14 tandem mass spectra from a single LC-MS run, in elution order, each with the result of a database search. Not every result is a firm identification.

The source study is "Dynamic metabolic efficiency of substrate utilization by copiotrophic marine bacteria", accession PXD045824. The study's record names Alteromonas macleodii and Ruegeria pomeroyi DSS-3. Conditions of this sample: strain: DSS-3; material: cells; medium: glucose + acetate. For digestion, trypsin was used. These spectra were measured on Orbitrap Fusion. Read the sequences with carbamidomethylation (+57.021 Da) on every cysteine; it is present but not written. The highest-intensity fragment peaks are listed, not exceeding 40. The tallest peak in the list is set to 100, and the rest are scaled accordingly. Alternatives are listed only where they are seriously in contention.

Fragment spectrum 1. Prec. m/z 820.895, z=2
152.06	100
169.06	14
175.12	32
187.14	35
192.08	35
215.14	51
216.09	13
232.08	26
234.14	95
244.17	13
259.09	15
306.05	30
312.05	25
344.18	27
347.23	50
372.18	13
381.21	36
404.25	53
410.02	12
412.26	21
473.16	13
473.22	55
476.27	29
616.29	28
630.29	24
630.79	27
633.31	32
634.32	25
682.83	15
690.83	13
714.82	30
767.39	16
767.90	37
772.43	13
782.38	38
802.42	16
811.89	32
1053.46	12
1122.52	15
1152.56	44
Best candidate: GQPIRDDGPEGHFSK at M+1, probability 0.70
Labelled peaks: 169.06: b2-NH3, 234.14: y2, 381.21: y3, 630.29: b12++, 630.79: b12++ 13C, 782.38: b7, 1122.52: b11

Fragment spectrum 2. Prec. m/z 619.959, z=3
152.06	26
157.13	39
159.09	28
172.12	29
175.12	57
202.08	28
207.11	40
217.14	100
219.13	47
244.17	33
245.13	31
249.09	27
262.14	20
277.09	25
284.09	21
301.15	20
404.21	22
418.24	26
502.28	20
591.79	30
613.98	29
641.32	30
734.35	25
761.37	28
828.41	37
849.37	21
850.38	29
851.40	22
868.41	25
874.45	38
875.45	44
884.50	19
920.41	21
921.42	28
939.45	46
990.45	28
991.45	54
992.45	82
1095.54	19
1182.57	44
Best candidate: M(+15.99)ESNVVSGVAYSRDEAK, probability 0.90
Order not shown by the fragments: M1-E2, S3-V5, G8-V9, Y11-K17
Labelled peaks: 249.09: a2, 277.09: b2, 301.15: y5-NH3++, 591.79: y11++, 641.32: y12++, 868.41: y7, 939.45: y8, 990.45: b10, 1095.54: y10, 1182.57: y11

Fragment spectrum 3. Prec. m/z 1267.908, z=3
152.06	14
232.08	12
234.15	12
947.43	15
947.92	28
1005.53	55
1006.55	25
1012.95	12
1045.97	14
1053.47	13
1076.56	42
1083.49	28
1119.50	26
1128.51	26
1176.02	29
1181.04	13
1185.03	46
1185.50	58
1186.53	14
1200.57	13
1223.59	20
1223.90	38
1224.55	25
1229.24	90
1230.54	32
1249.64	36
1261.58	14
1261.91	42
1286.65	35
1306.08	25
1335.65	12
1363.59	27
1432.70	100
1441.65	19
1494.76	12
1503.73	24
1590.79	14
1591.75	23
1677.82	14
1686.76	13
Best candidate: DPAFGENRPVTGAEHGEEETSSAPSGDGEQKESALSK at M+1, probability 0.80 or DPAFGEN(+0.98)RPVTGAEHGEEETSSAPSGDGEQKESALSK, probability 0.10
Labelled peaks for the leading candidate: 234.15: y2, 947.43: b18++, 1053.47: b20-H2O++, 1076.56: y10, 1083.49: y21++, 1176.02: b23-H2O++, 1185.03: b23++, 1223.59: b12-H2O, 1224.55: b12-NH3, 1229.24: y36+++, 1261.58: p-H2O+++, 1261.91: p-NH3+++, 1335.65: y13, 1432.70: y14, 1441.65: b14, 1503.73: y15, 1590.79: y16, 1677.82: y17

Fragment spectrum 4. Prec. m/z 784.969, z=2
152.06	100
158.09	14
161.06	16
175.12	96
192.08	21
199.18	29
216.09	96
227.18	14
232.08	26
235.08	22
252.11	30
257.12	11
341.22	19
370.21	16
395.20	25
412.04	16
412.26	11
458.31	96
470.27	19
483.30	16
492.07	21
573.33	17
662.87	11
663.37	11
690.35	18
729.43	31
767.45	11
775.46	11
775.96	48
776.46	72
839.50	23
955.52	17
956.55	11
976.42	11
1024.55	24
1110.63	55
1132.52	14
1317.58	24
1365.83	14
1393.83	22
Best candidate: LINAAIKDRDIAVR at M+1, probability 0.99
Order not shown by the fragments: I6-D8, I11-V13
Labelled peaks: 158.09: y1-NH3, 175.12: y1, 199.18: a2, 227.18: b2, 257.12: internal NAA, 341.22: b3, 370.21: internal INAA, 412.26: b4, 458.31: y4, 483.30: b5, 573.33: y5, 662.87: y12-NH3++, 663.37: y12-NH3++ 13C, 729.43: y6, 775.46: p-H2O++, 775.96: p-NH3++, 776.46: p-NH3++ 13C, 839.50: b8, 955.52: y8-NH3, 1110.63: b10, 1365.83: a13, 1393.83: b13

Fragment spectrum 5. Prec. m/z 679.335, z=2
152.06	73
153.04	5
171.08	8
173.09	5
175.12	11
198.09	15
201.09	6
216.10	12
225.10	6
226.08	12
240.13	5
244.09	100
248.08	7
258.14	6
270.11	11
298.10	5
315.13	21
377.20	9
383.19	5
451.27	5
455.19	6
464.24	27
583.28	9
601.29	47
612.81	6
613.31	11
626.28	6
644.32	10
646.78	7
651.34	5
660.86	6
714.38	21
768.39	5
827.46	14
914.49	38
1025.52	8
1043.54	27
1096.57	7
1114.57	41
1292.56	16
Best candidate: N(+0.98)QAESLIHSTEK, probability 0.75 or NQ(+0.98)AESLIHSTEK, probability 0.25
Labelled peaks for the leading candidate: 173.09: internal AE-CO, 201.09: internal AE, 216.10: a2, 225.10: internal HS, 226.08: b2-H2O, 244.09: b2, 258.14: y2-H2O, 298.10: b3-NH3, 315.13: b3, 377.20: y3, 451.27: internal SLIH, 455.19: internal HSTE, 464.24: y4, 583.28: y5-H2O, 601.29: y5, 612.81: y11-H2O++, 613.31: y11-NH3++, 626.28: b6-H2O, 714.38: y6, 827.46: y7, 914.49: y8, 1025.52: y9-H2O, 1043.54: y9, 1096.57: y10-H2O, 1114.57: y10

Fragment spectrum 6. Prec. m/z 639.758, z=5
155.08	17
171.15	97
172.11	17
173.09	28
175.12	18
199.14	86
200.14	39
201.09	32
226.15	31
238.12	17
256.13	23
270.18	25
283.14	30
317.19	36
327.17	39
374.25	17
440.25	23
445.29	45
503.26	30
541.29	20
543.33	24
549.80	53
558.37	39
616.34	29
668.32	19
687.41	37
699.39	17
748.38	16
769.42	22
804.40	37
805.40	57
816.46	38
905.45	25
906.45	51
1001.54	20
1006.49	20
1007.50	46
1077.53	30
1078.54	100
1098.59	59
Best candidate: AEAKPAPKPEAEPVLKPSAALPGQEELAARK at M+1, probability 0.90
Order not shown by the fragments: A1-E2, A3-K16, P17-L21, G23-Q24, A29-K31
Labelled peaks: 173.09: a2, 201.09: b2, 238.12: internal PSA-H2O, 256.13: internal PSA, 283.14: internal PGQ, 327.17: internal PSAA, 374.25: y3, 440.25: internal PSAAL, 445.29: y4, 541.29: y10-NH3++, 549.80: y10++, 558.37: y5, 687.41: y6, 699.39: b21+++, 769.42: y15++, 816.46: y7, 1001.54: y9, 1098.59: y10

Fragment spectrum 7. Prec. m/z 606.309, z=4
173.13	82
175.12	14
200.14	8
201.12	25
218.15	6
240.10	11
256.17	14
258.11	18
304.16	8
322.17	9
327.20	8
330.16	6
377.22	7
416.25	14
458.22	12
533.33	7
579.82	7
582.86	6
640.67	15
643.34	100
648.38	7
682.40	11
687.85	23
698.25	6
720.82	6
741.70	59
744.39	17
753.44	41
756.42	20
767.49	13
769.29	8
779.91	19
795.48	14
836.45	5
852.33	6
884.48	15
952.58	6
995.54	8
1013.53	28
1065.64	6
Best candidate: DAAHGDMATNAAMVLAKPAGQKPR at M+1, probability 0.90
Order not shown by the fragments: D1-A3, H4-M7, T9-A12, L15-K17, P18-P23
Labelled peaks: 175.12: y1, 240.10: b3-H2O, 258.11: b3, 377.22: y7++, 533.33: y10++, 582.86: y11++, 648.38: y12++, 698.25: b7, 753.44: y7, 769.29: b8, 852.33: b9-H2O, 1065.64: y10

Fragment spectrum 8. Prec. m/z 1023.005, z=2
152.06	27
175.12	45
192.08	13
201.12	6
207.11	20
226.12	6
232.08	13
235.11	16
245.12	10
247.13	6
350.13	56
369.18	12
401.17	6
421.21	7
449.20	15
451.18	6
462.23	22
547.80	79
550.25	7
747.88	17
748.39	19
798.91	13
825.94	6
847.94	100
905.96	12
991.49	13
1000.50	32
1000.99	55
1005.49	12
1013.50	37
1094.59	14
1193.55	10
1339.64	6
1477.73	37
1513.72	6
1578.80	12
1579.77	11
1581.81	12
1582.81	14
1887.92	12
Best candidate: SFDVTPTSDERTFTVVSR at M+1, probability 0.90
Order not shown by the fragments: S1-F2, P6-D9, E10-S17
Labelled peaks: 175.12: y1, 201.12: internal VT, 207.11: a2, 235.11: b2, 245.12: y2-NH3, 350.13: b3, 401.17: internal PTSD, 421.21: a4, 449.20: b4, 547.80: y9++, 550.25: b5, 747.88: y13++, 748.39: y13++ 13C, 847.94: y15++, 1013.50: p-H2O++, 1094.59: y9, 1477.73: y13-NH3

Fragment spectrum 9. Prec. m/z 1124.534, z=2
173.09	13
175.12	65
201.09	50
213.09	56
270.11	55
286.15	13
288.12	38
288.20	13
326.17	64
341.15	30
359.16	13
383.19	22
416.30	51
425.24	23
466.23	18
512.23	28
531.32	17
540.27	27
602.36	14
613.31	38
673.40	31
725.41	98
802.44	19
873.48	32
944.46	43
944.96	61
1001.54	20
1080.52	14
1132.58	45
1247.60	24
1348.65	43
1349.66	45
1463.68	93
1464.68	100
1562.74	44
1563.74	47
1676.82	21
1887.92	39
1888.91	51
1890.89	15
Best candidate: AESAPDLVDTDMQAEAADKIR at M+2, probability 0.99
Order not shown by the fragments: A1-E2, P5-L7
Labelled peaks: 173.09: a2, 175.12: y1, 201.09: b2, 213.09: internal PD, 270.11: b3-H2O, 288.12: b3, 288.20: y2, 326.17: internal PDL, 341.15: b4-H2O, 359.16: b4, 416.30: y3, 425.24: internal PDLV, 531.32: y4, 540.27: internal PDLVD, 602.36: y5, 673.40: y6, 802.44: y7, 873.48: y8, 944.46: y17++, 944.96: y17++ 13C, 1001.54: y9, 1132.58: y10, 1247.60: y11, 1348.65: y12, 1349.66: y12 13C, 1463.68: y13, 1464.68: y13 13C, 1562.74: y14, 1563.74: y14 13C, 1887.92: y17, 1888.91: y17 13C

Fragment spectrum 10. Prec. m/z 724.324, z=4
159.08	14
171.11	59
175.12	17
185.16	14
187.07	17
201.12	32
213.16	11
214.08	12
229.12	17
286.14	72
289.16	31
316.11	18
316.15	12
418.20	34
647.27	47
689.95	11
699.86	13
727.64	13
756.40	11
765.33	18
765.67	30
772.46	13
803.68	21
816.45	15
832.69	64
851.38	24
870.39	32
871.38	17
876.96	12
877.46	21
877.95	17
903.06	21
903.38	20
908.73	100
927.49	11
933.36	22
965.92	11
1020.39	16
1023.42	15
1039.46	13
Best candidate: no reliable match

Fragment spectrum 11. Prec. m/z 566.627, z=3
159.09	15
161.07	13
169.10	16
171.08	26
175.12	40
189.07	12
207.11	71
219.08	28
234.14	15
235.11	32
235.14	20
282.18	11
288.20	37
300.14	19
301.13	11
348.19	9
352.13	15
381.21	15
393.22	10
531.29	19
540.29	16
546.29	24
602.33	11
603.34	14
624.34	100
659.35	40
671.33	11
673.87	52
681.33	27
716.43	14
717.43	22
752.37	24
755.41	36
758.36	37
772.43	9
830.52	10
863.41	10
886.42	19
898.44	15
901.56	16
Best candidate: no reliable match

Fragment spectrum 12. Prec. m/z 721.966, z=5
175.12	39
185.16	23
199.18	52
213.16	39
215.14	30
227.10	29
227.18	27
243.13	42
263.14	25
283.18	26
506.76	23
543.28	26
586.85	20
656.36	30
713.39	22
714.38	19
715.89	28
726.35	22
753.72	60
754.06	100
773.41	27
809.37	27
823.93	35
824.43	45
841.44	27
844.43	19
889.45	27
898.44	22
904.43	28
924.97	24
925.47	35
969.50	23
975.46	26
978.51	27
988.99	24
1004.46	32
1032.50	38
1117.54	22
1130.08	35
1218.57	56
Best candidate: KEGVELGQAGFTEPGKQAMTDEETRPFAGLAALR at M+1, probability 0.90
Order not shown by the fragments: K1-E5, F11-E13, P14-K16, T24-L33
Labelled peaks: 175.12: y1, 215.14: internal EL-CO, 227.10: internal EP, 243.13: internal EL, 263.14: b5-H2O++, 283.18: internal PGK, 543.28: b5, 586.85: y11++, 656.36: b6, 713.39: b7, 715.89: y13++, 753.72: y21+++, 754.06: y21+++ 13C, 773.41: y14++, 823.93: y15++, 824.43: b8-NH3, 841.44: b8, 889.45: y16++, 898.44: y25+++, 924.97: y17++, 925.47: y17++ 13C, 969.50: b10, 988.99: y18++, 1130.08: y21++

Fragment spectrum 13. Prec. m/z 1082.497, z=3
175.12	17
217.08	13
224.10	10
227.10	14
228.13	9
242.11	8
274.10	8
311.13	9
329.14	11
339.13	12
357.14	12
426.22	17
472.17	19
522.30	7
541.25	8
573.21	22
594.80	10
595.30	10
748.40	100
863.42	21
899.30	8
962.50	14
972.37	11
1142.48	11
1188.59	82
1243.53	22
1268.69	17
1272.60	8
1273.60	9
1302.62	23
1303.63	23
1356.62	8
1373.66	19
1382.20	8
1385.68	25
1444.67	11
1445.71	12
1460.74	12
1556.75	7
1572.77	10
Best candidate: DSGGVVGPHTFFALPGSMMITGLSNDDDHGGR at M+1, probability 0.90
Order not shown by the fragments: D1-A13, P15-M19, G22-L23, S24-D27, H29-G31
Labelled peaks: 175.12: y1, 426.22: y4, 541.25: y5, 972.37: y9, 1142.48: y11, 1243.53: y12, 1272.60: b13, 1273.60: b13 13C, 1356.62: y13, 1385.68: b14

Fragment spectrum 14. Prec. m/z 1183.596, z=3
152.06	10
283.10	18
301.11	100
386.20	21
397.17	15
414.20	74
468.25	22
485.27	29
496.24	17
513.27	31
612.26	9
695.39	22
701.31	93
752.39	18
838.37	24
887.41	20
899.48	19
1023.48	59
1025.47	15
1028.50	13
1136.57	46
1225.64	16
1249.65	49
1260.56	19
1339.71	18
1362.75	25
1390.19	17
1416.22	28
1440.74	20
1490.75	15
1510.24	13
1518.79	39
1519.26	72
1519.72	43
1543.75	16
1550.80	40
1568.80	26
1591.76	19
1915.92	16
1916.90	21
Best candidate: N(+0.98)GQLVGTVDVDKVTDDDLLGMIILGKHPGEQAEA, probability 0.70 or NGQ(+0.98)LVGTVDVDKVTDDDLLGMIILGKHPGEQAEA, probability 0.10
Labelled peaks for the leading candidate: 283.10: b3-H2O, 301.11: b3, 386.20: a4, 397.17: b4-NH3, 414.20: b4, 485.27: a5, 496.24: b5-NH3, 513.27: b5, 701.31: y7, 752.39: b8-H2O, 838.37: y8, 1023.48: y10, 1028.50: b20++, 1136.57: y11, 1225.64: y23++, 1249.65: y12, 1362.75: y13, 1390.19: y26++, 1416.22: b27-NH3++, 1510.24: y29-NH3++, 1518.79: y29++, 1550.80: y15